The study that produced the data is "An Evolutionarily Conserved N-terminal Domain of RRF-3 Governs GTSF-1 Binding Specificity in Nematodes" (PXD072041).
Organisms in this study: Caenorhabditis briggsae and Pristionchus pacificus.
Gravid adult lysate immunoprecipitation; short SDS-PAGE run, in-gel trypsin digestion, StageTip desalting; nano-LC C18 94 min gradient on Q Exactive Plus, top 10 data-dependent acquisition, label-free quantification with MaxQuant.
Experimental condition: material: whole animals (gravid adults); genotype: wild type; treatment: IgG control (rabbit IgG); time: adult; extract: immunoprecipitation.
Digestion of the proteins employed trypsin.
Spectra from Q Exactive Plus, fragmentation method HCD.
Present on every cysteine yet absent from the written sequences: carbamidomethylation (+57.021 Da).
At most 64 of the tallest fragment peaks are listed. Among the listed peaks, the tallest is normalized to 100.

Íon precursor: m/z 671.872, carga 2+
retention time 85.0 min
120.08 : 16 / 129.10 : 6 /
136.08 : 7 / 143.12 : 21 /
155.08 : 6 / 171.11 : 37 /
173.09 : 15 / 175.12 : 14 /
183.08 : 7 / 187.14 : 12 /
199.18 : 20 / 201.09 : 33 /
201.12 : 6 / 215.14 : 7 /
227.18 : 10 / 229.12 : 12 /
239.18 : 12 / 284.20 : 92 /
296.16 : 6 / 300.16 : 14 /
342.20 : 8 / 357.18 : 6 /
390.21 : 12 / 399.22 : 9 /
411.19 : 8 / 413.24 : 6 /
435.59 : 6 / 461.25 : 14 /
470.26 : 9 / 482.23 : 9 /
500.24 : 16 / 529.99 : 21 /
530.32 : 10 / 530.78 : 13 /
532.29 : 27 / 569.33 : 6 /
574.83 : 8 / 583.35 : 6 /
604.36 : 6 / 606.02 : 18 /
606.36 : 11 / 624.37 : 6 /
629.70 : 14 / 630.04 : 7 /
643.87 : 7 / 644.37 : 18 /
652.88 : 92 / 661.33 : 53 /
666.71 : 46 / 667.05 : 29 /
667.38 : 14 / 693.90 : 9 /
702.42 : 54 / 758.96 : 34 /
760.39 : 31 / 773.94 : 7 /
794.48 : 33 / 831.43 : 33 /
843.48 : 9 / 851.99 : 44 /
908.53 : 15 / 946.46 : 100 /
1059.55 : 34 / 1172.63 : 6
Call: GLLIDAVEAATNR (99%)
Modified residues: none | Theoretical neutral mass: 1341.7252 Da | Share of listed intensity explained: 41% | Protein match: pyrroline-5-carboxylate reductase (WBGene00106938, A0A2A6CFQ0) | Neutral mass: 1341.729 Da | Order taken from the database: G1-L2, T11-N12
Matched peaks: 143.12 = a2, 171.11 = b2, 175.12 = y1, 284.20 = b3, 300.16 = IDA internal, 342.20 = LID internal, 390.21 = y3, 399.22 = IDAV internal, 413.24 = LIDA internal, 461.25 = y4, 532.29 = y5, 583.35 = b6, 661.33 = y6, 760.39 = y7, 831.43 = y8, 946.46 = y9, 1059.55 = y10, 1172.63 = y11